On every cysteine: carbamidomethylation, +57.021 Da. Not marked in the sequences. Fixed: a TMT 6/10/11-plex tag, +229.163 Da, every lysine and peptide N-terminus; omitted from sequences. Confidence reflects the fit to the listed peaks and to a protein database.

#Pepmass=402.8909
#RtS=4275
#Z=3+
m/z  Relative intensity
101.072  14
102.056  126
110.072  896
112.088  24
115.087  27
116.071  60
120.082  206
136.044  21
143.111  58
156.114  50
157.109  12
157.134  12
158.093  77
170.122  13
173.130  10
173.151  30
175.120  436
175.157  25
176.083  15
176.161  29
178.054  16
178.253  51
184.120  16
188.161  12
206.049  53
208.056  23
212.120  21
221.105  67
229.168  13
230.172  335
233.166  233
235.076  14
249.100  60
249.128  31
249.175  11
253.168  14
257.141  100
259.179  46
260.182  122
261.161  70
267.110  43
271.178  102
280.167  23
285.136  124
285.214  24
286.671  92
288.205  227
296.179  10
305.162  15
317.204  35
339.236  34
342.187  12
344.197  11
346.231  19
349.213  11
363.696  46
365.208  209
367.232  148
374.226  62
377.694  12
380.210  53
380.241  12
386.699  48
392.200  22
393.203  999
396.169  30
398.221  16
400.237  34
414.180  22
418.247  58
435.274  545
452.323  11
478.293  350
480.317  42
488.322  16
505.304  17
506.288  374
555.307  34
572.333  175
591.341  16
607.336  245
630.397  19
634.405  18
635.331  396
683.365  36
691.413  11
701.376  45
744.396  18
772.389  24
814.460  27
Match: M[+31.9898]LEHFIR (90%)
Monoisotopic mass: 1205.6430 Da | Explained intensity: 81% | Neutral mass: 1205.651 Da | Stretches of unproven order: none
Peaks accounted for: y1 at 175.120 | y2 at 288.205 | y3 at 435.274 | y4 at 572.333 | y4(2+) at 286.671 | y5 at 701.376 | y6 at 814.460 | b1 at 393.203 | b2 at 506.288 | b3 at 635.331 | b4 at 772.389 | b4(2+) at 386.699 | y1-H2O at 157.109 | y1-NH3 at 158.093 | y2-NH3 at 271.178 | y3-NH3 at 418.247 | y4-NH3 at 555.307 | y5-H2O at 683.365 | y5-H2O(2+) at 342.187 | b4-H2O(2+) at 377.694 | a1 at 365.208 | a2 at 478.293 | a3 at 607.336 | a4 at 744.396 | int(FI-CO) at 233.166 | int(EH-H2O) at 249.100 | int(HF-CO) at 257.141 | int(FI) at 261.161 | int(EH) at 267.110 | int(HF) at 285.136 | int(EHF-H2O) at 396.169 | int(HFI) at 398.221 | int(EHF) at 414.180 | immonium E at 102.056 | immonium H at 110.072 | immonium R-NH3 at 112.088 | immonium F at 120.082 | tag ion at 230.172

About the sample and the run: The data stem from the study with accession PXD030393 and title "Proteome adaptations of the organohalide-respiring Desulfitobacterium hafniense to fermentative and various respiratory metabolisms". Species: Desulfitobacterium hafniense DCB-2. Protease used: trypsin. MS2 spectra: HCD, acquired on Orbitrap Fusion Lumos.